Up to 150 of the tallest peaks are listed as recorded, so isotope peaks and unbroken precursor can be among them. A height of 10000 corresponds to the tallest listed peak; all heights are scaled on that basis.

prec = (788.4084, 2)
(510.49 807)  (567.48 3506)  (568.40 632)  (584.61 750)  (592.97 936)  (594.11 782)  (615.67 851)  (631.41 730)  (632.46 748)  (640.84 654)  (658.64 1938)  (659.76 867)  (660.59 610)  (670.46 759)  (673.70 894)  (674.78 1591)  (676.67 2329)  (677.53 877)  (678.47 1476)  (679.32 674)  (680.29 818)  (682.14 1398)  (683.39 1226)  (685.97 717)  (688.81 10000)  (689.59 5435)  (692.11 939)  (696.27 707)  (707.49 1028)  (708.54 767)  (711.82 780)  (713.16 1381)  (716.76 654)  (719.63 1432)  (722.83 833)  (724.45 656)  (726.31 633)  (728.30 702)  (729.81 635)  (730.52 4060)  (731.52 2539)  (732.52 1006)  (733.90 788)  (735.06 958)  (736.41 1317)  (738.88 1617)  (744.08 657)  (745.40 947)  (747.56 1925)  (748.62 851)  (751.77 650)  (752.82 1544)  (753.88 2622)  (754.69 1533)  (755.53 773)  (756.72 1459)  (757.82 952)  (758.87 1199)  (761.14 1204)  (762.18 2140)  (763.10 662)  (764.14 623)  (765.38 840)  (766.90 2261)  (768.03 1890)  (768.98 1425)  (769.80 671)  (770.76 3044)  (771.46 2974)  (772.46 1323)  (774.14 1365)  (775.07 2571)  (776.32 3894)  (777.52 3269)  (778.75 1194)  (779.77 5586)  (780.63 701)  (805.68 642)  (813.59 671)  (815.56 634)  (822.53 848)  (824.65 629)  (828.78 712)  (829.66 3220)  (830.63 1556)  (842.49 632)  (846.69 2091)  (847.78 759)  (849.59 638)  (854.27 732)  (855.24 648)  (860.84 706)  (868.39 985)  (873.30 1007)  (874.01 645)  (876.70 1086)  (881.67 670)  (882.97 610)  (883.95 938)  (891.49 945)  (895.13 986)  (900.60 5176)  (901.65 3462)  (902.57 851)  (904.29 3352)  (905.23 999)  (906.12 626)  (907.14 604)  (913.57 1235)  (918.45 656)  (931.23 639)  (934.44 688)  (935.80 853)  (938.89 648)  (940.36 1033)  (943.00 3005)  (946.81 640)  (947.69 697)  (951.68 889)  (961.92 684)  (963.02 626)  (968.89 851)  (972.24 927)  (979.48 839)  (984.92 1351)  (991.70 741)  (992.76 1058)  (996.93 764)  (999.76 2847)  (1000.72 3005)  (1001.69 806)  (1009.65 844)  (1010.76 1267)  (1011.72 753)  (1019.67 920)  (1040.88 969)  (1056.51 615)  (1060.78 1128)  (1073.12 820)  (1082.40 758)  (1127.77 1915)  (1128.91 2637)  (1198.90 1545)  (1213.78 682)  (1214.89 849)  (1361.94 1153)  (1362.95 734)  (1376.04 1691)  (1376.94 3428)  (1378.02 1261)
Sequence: LTYAQVAVYGFSEK
Match confidence: 99%
PTMs: none | Elemental formula: C74H110N16O22 | Monoisotopic mass: 1574.7981 Da | Error: +2.7 ppm | Matched intensity: 23% | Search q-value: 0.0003 | Measured neutral mass: 1574.802 Da
Matched peaks:
| m/z | ion |
|---|---|
| 510.49 | y4 |
| 567.48 | y5 |
| 730.52 | y6 |
| 829.66 | y7 |
| 900.60 | y8 |
| 999.76 | y9 |
| 1127.77 | y10 |
| 1198.90 | y11 |
| 1361.94 | y12 |
| 676.67 | b6 |
| 747.56 | b7 |
| 846.69 | b8 |
| 1009.65 | b9 |
| 1213.78 | b11 |
| 991.70 | b9-H2O |
| 779.77 | precursor-H2O++ |
| 568.40 | y5 13C |
| 677.53 | b6 13C |
| 748.62 | b7 13C |
| 830.63 | y7 13C |
| 847.78 | b8 13C |
| 901.65 | y8 13C |
| 1362.95 | y12 13C |

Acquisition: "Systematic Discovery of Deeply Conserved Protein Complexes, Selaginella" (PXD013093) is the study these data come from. organism=Selaginella moellendorffii. Sample conditions: run type: fraction series; material: green tissue; extract: native protein extract, size exclusion chromatography; fraction: SEC fraction 06. The proteins had been digested by trypsin. Instrument for these spectra: Orbitrap Fusion Lumos. Fragments were measured at unit resolution, so match them within 0.5 m/z.